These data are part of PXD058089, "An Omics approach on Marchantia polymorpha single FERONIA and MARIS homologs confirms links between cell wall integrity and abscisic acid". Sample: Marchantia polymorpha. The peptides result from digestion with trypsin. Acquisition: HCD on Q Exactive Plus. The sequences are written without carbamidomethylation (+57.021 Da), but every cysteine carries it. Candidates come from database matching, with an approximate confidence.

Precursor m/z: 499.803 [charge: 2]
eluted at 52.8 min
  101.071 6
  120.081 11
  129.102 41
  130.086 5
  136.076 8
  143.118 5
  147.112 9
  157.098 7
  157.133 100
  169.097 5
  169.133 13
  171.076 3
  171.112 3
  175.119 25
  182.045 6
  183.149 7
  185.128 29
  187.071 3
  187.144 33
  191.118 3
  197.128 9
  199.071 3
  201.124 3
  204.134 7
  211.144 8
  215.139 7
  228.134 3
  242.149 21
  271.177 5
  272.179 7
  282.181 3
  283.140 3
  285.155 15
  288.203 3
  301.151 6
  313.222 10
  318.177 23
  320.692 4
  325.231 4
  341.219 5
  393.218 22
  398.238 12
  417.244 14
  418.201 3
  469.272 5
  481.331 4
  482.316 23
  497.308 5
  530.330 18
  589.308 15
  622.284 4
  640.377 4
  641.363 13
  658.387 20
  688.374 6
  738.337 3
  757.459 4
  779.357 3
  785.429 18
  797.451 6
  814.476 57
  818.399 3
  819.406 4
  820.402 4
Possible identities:
1) AIGVQLVNGK (confidence 99%)
Mods: none
Elemental formula: C44H79N13O13
Calculated monoisotopic mass: 997.5920 Da
Backbone bonds with an ion: 8 of 9
Protein match: prolycopene isomerase (Mp_5g24430, A0AAF6BLT6)
Residues: 356-365
Identified fragments: 101.07 -> Q immonium, 129.10 -> y1-H2O, 130.09 -> y1-NH3, 143.12 -> internal IG-CO, 147.11 -> y1, 157.10 -> internal GV, 157.13 -> a2, 171.11 -> internal IG, 185.13 -> b2, 204.13 -> y2, 228.13 -> internal VQ, 242.15 -> b3, 285.16 -> internal GVQ, 301.15 -> y3-NH3, 313.22 -> a4, 318.18 -> y3, 341.22 -> b4, 398.24 -> internal IGVQ, 417.24 -> y4, 469.27 -> b5, 530.33 -> y5, 641.36 -> y6-NH3, 658.39 -> y6, 757.46 -> y7, 797.45 -> y8-NH3, 814.48 -> y8